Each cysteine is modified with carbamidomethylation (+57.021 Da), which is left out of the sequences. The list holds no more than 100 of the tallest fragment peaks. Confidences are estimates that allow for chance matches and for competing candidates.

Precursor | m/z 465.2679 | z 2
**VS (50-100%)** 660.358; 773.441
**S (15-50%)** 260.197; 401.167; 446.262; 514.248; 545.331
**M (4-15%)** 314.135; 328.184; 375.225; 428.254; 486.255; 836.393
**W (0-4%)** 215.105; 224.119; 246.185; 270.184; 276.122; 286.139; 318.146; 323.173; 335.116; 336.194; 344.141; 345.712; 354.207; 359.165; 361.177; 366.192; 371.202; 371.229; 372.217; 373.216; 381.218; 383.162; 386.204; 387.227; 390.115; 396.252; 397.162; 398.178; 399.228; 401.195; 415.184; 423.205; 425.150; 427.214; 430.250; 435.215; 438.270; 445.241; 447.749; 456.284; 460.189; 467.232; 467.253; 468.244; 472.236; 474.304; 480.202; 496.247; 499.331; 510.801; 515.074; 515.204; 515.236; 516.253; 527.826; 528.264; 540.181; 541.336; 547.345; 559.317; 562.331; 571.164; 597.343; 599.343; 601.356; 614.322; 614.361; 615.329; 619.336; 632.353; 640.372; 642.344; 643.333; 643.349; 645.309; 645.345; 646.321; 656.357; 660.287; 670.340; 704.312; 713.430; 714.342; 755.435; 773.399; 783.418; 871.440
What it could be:
1. GVIDVADLK | 99%
Modified residues: none | Chemical formula: C41H72N10O14 | Theoretical neutral mass: 928.5229 Da | Bond coverage: 7 of 8 | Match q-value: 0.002 | Residues the ladder does not order: G1-V2
Peak identities:
y2: 260.197
y3: 375.225
y4: 446.262
y5: 545.331
y6: 660.358
y7: 773.441
y7++: 387.227
b3: 270.184
b7: 670.340
b8: 783.418
y4-H2O: 428.254
y6-H2O: 642.344
y6-NH3: 643.333
y7-H2O: 755.435
internal DV: 215.105
internal DVA: 286.139
internal VID: 328.184
internal IDVA: 399.228
internal DVAD: 401.167

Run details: Sample: Adineta vaga. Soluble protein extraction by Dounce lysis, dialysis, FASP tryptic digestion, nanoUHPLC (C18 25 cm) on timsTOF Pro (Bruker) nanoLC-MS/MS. Sample conditions: material: whole animal soluble protein extract. Digested with trypsin. Mass spectrometer used: timsTOF Pro.